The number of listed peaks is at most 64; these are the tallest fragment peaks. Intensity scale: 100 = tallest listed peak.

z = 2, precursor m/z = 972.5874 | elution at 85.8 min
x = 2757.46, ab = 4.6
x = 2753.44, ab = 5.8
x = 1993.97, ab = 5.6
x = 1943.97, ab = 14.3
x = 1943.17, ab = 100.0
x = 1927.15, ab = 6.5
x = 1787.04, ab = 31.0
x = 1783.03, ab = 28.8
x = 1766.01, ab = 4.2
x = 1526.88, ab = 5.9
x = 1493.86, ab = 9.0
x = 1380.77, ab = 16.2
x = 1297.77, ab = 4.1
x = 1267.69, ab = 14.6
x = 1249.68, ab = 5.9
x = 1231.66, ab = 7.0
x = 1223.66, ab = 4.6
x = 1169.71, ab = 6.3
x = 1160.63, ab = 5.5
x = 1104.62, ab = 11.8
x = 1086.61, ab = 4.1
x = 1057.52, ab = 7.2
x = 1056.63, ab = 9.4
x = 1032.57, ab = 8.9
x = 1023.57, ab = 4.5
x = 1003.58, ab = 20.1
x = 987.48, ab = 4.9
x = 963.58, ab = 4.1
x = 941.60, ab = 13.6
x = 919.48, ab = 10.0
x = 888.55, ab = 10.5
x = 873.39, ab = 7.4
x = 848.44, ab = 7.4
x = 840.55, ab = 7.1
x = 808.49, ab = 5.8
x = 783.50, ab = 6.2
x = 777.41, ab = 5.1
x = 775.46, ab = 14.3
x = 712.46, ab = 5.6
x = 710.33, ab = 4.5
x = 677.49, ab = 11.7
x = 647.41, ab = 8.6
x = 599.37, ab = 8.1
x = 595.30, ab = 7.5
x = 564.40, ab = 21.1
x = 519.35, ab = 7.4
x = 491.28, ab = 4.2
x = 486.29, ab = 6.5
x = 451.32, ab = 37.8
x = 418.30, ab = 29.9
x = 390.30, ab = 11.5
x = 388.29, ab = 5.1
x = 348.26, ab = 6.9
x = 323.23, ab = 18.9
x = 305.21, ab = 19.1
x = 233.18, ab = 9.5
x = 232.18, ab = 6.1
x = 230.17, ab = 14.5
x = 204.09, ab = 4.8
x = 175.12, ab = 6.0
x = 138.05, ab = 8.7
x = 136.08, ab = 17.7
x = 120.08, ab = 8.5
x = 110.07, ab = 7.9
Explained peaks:
451.32 y1 +K[TMTpro]
564.40 y2 +L
677.49 y3 +I
840.55 y4 +Y
941.60 y5 +T
1056.63 y6 +D
1169.71 y7 +L
1297.77 y8 +Q
1526.88 y10 +TQ
418.30 b1 +[TMTpro]-L
519.35 b2 +T
647.41 b3 +Q
775.46 b4 +Q
888.55 b5 +L
1003.58 b6 +D
1104.62 b7 +T
1267.69 b8 +Y
1380.77 b9 +I
1493.86 b10 +L
1086.61 b7-18
1249.68 b8-18
390.30 a1
963.58 p-18^2
136.08 Imm-Y
305.21 intact tag
Rank 1: [TMTpro]-LTQQLDTYILK[TMTpro]
Confidence: near certain, 99%
Chemical formula: C77[13C]14H152N16[15N]4O25 | Theoretical neutral mass: 1943.1589 Da | Species: Rattus norvegicus | Observed mass: 1943.160 Da

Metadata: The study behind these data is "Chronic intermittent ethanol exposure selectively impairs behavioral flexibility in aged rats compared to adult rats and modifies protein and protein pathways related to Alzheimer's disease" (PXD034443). Origin (species): Rattus norvegicus. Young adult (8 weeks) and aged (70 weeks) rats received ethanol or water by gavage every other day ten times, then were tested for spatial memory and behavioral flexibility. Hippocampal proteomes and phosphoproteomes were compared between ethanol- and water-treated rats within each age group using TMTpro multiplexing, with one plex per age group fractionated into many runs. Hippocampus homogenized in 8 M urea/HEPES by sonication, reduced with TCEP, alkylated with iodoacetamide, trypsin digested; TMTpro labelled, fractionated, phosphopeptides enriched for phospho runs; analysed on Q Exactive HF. The sample: material: hippocampus; time: aged (70 weeks old at start); tmt mix: ethanol gavage and water gavage rats; fraction: 12. Protease: trypsin. Instrument used: Q Exactive HF.